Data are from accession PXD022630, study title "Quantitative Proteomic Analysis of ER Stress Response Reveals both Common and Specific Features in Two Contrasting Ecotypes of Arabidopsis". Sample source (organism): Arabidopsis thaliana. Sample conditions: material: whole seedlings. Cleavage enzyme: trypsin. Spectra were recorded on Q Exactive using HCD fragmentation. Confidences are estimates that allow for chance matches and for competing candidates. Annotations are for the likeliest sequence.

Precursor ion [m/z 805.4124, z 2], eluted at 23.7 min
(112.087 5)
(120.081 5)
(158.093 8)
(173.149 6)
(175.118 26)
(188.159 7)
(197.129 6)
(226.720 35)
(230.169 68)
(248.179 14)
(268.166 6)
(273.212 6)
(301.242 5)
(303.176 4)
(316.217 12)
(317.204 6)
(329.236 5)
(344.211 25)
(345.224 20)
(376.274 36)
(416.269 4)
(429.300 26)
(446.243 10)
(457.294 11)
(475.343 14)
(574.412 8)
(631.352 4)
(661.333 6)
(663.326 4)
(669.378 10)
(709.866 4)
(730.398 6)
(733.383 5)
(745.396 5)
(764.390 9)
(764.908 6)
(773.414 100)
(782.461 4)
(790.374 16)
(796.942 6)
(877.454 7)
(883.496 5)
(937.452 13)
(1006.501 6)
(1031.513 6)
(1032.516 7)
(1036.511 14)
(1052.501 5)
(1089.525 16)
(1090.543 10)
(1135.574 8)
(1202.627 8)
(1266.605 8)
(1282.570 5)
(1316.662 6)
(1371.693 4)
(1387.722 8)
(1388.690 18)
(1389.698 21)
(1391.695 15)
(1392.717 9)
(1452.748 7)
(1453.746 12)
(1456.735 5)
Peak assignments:
773.41,precursor-CH4SO^2+
230.17,intact tag
429.30,a2
175.12,y1
344.21,b1
1089.53,y10-CH4SO
316.22,a1
457.29,b2
1090.54,y10-CH4SO 13C
669.38,b4-CH4SO
1266.61,y11
1202.63,y11-CH4SO
158.09,y1-NH3
877.45,y8
1006.50,y9
112.09,immonium R-NH3
883.50,b6-CH4SO
733.38,b4
303.18,y3
663.33,y6
1371.69,b11-CH4SO
782.46,b5-CH4SO
Suggested sequence: [TMT6plex]-NIM[Oxidation]EITQMTGAR - 99%
Mods: a TMT 6/10/11-plex tag on the N-terminus and oxidation on M3
Elemental formula: C63[13C]4H117N18[15N]O22S2
Mass error: -4.0 ppm
Explained intensity: 47%
Backbone bonds with an ion: 7 of 11
Observed mass: 1608.810 Da
Residues whose order the peaks leave open: I5-T6, Q7-T9, G10-A11